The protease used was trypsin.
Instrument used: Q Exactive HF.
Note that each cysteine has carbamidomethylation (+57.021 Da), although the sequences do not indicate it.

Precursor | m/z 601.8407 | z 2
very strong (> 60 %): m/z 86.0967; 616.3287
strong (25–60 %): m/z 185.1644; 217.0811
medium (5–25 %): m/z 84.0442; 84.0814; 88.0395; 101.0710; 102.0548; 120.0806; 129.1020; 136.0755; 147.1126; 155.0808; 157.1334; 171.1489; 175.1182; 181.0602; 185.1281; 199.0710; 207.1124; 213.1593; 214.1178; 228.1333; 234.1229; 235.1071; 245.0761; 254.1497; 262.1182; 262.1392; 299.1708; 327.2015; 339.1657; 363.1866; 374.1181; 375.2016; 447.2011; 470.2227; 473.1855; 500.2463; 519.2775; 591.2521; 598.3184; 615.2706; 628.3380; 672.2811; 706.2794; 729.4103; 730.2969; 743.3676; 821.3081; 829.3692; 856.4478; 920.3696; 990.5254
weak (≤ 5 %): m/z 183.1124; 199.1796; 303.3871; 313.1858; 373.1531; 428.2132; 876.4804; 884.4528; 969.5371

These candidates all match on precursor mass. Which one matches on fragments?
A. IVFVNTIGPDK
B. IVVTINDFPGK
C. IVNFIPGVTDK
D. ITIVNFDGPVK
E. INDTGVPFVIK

C, that is, IVNFIPGVTDK. Matched ions (b and y): 4 for A, 4 for B, 10 for C, 1 for D and 2 for E.

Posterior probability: 99%
Marked peaks: 86.0967: immonium L/I, 616.3287: y6, 185.1644: a2, 217.0811: int TD, 213.1593: b2, 327.2015: b3, 990.5254: y9, 470.2227: int PGVTD, 729.4103: y7, 120.0806: immonium F, 234.1229: int NF-CO, 262.1182: int NF, 363.1866: y3, 155.0808: int PG, 375.2016: int NFI, 214.1178: int VN, 129.1020: y1-H2O, 519.2775: y5, 88.0395: immonium D, 199.0710: int TD-H2O, 84.0814: immonium K-NH3, 262.1392: y2, 147.1126: y1, 598.3184: y6-H2O, 254.1497: int PGV, 876.4804: y8